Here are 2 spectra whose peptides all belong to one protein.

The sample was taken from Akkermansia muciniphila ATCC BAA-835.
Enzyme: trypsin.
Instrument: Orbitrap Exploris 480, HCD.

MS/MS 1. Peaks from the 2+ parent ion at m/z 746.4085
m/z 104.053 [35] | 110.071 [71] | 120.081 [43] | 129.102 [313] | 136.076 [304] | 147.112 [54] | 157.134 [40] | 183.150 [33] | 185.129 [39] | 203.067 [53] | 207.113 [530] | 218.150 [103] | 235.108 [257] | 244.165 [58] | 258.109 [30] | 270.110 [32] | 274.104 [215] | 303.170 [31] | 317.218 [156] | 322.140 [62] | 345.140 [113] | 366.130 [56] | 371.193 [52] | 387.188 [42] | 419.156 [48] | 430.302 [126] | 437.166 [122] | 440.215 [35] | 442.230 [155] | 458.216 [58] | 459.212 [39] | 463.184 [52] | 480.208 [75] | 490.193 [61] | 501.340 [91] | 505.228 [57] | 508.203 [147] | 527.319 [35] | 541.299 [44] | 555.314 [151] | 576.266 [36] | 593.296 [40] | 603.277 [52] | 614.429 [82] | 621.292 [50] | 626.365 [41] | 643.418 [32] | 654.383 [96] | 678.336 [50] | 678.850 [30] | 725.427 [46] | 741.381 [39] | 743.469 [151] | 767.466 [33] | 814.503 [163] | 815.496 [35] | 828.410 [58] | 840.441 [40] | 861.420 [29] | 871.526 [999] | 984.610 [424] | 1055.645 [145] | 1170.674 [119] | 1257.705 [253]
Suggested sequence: AYSDALGAELAIVAK
Reliability: 0.99
Alternatives: -
Peak annotations:
129.102,y1-H2O
136.076,imm Y
147.112,y1
157.134,internal AL-CO
185.129,internal AL
203.067,internal SD
207.113,a2
218.150,y2
235.108,b2
258.109,internal GAE
274.104,internal SDA
317.218,y3
322.140,b3
366.130,internal YSD
371.193,internal LGAE
387.188,internal SDAL
419.156,b4-H2O
430.302,y4
437.166,b4
480.208,a5
490.193,b5-H2O
501.340,y5
508.203,b5
593.296,a6
603.277,b6-H2O
614.429,y6
621.292,b6
743.469,y7
814.503,y8
871.526,y9
984.610,y10
1055.645,y11
1170.674,y12
1257.705,y13

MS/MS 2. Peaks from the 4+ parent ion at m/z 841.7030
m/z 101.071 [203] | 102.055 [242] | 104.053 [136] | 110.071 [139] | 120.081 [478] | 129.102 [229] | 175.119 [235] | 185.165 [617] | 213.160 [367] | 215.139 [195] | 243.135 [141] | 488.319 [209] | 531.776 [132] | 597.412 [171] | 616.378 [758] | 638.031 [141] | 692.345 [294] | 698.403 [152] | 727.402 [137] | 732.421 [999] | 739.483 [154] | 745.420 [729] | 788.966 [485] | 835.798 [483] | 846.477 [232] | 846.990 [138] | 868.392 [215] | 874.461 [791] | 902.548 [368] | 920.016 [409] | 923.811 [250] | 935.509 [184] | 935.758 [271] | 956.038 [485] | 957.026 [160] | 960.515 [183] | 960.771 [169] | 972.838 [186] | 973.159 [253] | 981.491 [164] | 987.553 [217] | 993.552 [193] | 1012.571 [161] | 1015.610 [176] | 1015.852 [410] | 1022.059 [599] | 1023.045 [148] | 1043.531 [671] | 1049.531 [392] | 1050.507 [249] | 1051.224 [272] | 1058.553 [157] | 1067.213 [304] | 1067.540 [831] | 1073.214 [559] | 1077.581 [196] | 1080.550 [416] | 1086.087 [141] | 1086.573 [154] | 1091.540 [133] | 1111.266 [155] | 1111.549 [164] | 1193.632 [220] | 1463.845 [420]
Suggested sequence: VLTMDLHAAQIQGFFDIPVDHLYAAPVLIR
Reliability: 0.99
Alternatives: -
Peak annotations:
101.071,imm Q
104.053,imm M
110.071,imm H
120.081,imm F
175.119,y1
185.165,a2
213.160,b2
531.776,b10-H2O 2+
597.412,y5
732.421,y13 2+
739.483,y7
788.966,y14 2+
846.477,y15 2+
902.548,y8
920.016,y16 2+
935.509,y25 3+
993.552,y17 2+
1022.059,y18 2+
1051.224,y28 3+
1077.581,y19-NH3 2+
1080.550,b10
1086.087,y19 2+
1193.632,b11
1463.845,y13
Likely also present: LRELKEVLSGRGGATLTELSMGMSHDFETAIEEGATLVR, 5+, precursor 841.64. Ions: y4 488.319, y6 616.378, y7 745.420, y8 874.461, y9 987.553

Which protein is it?
Ribose-phosphate pyrophosphokinase (prs, B2UL20).

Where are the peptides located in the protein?
VLTMDLHAAQIQGFFDIPVDHLYAAPVLIR (121-150), AYSDALGAELAIVAK (178-192).

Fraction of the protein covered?
Coverage 15% (45/309 residues).